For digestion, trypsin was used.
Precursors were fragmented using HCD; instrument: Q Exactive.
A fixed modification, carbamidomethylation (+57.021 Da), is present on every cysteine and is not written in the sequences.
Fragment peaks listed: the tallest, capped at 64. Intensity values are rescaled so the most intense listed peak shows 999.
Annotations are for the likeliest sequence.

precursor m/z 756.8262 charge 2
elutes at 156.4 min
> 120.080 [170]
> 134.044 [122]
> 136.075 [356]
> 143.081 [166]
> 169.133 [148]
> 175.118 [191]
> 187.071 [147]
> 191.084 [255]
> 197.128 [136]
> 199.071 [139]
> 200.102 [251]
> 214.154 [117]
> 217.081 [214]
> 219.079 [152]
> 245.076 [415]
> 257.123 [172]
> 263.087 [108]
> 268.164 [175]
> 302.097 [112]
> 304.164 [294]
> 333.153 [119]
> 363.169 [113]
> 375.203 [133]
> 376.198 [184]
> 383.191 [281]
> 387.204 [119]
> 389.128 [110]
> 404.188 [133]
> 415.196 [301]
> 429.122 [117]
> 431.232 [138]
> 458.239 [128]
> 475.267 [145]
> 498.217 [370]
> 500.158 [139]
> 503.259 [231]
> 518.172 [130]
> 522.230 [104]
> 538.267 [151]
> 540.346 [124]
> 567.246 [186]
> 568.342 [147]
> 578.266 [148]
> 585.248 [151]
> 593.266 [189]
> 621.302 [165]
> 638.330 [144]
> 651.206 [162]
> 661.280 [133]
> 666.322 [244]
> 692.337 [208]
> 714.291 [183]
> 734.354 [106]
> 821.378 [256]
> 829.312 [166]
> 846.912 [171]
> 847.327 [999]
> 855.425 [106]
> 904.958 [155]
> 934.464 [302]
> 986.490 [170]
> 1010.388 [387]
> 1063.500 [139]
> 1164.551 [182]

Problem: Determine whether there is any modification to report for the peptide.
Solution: The answer is no.

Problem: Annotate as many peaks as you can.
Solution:
134.044	y1
263.087	y2
651.206	y6
847.327	y8
1010.388	y9
200.102	b2
257.123	b3
404.188	b4
503.259	b5
666.322	b6
245.076	y2-H2O
829.312	y8-H2O
376.198	a4
475.267	a5
638.330	a6
268.164	int(PVA)
302.097	int(ADD)
304.164	int(GFV)
333.153	int(QGF)
383.191	int(PVAD)
389.128	int(ADDS)
498.217	int(PVADD)
585.248	int(PVADDS)
120.080	imm F
136.075	imm Y

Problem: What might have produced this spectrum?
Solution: AQGFVYPVADDSED
Probability correct: 0.99
Further peaks fit a co-eluting peptide: SMETELEVTEGMR (2+, m/z 756.34): y1 175.118, b2 219.079, y5 593.266, y6 692.337, y7 821.378, y8 934.464, y9 1063.500, y10 1164.551